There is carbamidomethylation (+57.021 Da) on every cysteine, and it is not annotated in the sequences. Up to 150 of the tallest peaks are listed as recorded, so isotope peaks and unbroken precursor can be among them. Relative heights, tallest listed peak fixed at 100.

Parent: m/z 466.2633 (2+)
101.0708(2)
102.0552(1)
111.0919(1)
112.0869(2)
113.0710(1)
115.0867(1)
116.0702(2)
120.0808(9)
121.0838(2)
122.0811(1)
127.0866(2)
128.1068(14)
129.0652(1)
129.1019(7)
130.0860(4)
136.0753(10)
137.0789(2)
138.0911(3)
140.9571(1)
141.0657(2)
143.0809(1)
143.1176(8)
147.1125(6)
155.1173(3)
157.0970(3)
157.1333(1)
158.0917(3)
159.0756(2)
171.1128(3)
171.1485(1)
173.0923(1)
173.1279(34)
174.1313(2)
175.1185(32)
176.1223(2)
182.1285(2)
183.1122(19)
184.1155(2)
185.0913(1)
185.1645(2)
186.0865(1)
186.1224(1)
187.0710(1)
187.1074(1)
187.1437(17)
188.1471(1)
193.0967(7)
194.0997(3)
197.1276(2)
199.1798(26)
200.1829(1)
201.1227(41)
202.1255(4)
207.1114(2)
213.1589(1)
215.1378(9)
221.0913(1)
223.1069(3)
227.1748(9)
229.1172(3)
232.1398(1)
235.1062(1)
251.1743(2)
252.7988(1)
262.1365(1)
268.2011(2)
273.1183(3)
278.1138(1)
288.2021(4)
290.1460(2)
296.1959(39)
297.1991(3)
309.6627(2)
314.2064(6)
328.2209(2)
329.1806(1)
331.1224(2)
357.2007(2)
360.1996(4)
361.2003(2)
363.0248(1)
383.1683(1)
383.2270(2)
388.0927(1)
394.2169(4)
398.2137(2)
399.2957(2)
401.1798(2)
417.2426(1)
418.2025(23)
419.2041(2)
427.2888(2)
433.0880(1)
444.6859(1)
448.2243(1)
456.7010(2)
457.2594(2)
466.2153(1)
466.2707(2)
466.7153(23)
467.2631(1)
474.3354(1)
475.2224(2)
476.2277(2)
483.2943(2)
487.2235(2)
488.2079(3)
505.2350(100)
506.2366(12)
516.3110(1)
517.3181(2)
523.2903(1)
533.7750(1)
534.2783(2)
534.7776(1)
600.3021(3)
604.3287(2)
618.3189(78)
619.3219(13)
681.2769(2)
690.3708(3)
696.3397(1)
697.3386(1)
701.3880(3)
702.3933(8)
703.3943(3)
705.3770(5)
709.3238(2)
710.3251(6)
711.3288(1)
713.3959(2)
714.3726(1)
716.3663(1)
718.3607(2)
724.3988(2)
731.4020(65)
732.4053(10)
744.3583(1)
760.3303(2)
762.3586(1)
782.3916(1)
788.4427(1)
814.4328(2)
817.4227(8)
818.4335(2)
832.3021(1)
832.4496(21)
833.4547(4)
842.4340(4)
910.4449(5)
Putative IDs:
  VTIISGADR, very high
PTMs: none; Theoretical neutral mass: 930.5134 Da; Mass error: -1.5 ppm; Matched intensity: 70%; Source protein: FAD/NAD(P)-binding domain-containing protein (AXG93_3833s1250, A0A176VN79)
Interpreted peaks: 101.07 = internal GA-CO | 112.09 = Imm-R-NH3 | 129.07 = internal GA | 158.09 = y1-NH3 | 159.08 = internal AD-CO | 173.13 = a2 | 174.13 = a2 isotope | 175.12 = y1 | 176.12 = y1 isotope | 183.11 = b2-H2O | 184.12 = b2-H2O isotope | 187.07 = internal AD | 187.14 = internal TI-CO | 188.15 = internal TI-CO isotope | 197.13 = internal TI-H2O | 199.18 = internal II-CO | 200.18 = internal II-CO isotope | 201.12 = b2 | 202.13 = b2 isotope | 215.14 = internal TI | 227.17 = internal II | 273.12 = y2-NH3 | 290.15 = y2 | 296.20 = b3-H2O | 297.20 = b3-H2O isotope | 309.66 = y6++ | 314.21 = b3 | 328.22 = internal TII | 329.18 = internal ISGA | 331.12 = internal SGAD | 357.20 = y7-H2O++ | 399.30 = a4 | 401.18 = y4-NH3 | 418.20 = y4 | 419.20 = y4 isotope | 427.29 = b4 | 457.26 = precursor-H2O++ | 487.22 = y5-H2O | 488.21 = y5-NH3 | 505.24 = y5 | 506.24 = y5 isotope | 600.30 = y6-H2O | 618.32 = y6 | 619.32 = y6 isotope | 713.40 = y7-H2O | 714.37 = y7-NH3 | 731.40 = y7 | 732.41 = y7 isotope | 814.43 = y8-H2O | 832.45 = y8 | 833.45 = y8 isotope

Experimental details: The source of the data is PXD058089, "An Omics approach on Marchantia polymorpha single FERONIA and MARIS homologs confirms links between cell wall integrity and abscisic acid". The sample derives from Marchantia polymorpha. The sample: run type: fraction series; material: thallus with rhizoids; pooled conditions: Tak-1, Tak-2, Mpfer-1, Mpmri-1; extract: strong cation exchange fractionation; fraction: SCX fraction 6. The proteins underwent trypsin digestion. Fragmentation was carried out by HCD, with Q Exactive Plus as the instrument.